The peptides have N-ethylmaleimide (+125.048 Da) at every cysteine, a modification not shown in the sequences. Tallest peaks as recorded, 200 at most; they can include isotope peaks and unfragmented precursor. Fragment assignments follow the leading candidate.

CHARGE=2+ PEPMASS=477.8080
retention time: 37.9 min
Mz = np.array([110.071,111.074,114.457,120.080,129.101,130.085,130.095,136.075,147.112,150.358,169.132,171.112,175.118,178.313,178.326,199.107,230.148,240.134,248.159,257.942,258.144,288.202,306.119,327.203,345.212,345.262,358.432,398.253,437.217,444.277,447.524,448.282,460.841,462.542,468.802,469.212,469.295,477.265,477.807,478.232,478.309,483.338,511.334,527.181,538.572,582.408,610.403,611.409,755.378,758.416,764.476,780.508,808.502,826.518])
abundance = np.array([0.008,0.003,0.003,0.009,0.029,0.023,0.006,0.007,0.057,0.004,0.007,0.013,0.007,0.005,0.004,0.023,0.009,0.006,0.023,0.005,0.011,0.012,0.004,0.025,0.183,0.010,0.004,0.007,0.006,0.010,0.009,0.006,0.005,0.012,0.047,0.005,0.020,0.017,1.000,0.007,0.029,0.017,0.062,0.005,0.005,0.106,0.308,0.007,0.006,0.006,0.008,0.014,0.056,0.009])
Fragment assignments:
147.112	y1
248.159	y2
345.212	y3
444.277	y4
398.253	b4
511.334	b5
610.403	b6
808.502	b8
129.101	y1-H2O
130.085	y1-NH3
230.148	y2-H2O
327.203	y3-H2O
483.338	a5
582.408	a6
780.508	a8
468.802	precursor-H2O 2+
469.295	precursor-NH3 2+
477.807	precursor 2+
171.112	int GL
199.107	int PT
478.309	precursor 2+ iso1
611.409	b6 iso1
Sequence: RGLALVPTK
Match confidence: 99%
Elemental formula: C43H79N13O11
Theoretical neutral mass: 953.6022 Da
Error: -0.8 ppm
Share of listed intensity explained: 90%
Cleavages seen: 5 of 8
Measured neutral mass: 953.601 Da

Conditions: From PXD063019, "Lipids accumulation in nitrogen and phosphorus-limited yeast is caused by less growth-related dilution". Organisms in this study: Yarrowia lipolytica and Rhodotorula toruloides. Sample conditions: strain: IFO0880; material: cells; method: label-free data-dependent acquisition, Orbitrap Fusion Lumos. Peptides were generated by digestion with trypsin. Which fragmentation method? HCD.